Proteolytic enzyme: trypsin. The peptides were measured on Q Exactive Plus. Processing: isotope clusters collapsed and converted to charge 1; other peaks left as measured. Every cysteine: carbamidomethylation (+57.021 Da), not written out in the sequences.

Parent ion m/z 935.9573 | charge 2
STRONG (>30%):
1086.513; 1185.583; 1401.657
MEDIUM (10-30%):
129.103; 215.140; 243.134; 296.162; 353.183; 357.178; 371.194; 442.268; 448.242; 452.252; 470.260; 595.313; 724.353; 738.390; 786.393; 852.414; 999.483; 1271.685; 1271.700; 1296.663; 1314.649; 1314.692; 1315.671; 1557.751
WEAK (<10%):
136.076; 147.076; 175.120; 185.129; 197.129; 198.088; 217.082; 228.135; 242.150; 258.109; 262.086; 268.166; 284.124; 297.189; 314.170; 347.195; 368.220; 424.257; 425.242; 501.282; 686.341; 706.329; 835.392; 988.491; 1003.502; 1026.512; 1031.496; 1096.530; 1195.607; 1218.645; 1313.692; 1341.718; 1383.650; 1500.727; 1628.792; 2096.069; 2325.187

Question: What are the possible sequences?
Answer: ELAGVSEVSFQEFTAEK
Assignment confidence: secure, 99%

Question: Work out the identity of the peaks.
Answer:
- 129.103: y1-H2O
- 185.129: int LA
- 215.140: a2
- 217.082: int SE
- 228.135: int AGV
- 242.150: int LAG
- 243.134: b2
- 258.109: int QE
- 296.162: b3-H2O
- 314.170: b3
- 347.195: y3
- 353.183: b4-H2O
- 371.194: b4
- 442.268: a5
- 448.242: y4
- 452.252: b5-H2O
- 470.260: b5
- 595.313: y5
- 686.341: b7
- 724.353: y6
- 835.392: y7-NH3
- 852.414: y7
- 999.483: y8
- 1086.513: y9
- 1185.583: y10
- 1383.650: y12-H2O
- 1401.657: y12
- 1500.727: y13
- 1557.751: y14
- 1628.792: y15

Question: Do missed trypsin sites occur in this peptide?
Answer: No.

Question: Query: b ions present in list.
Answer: b2, b3, b4, b5 and b7.

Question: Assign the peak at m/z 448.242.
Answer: m/z 448.242 is labelled y4, which refers to the last 4 residues (TAEK), charge 1+.

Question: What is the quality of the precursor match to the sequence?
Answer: Computed m/z 935.9571, giving +0.2 ppm error.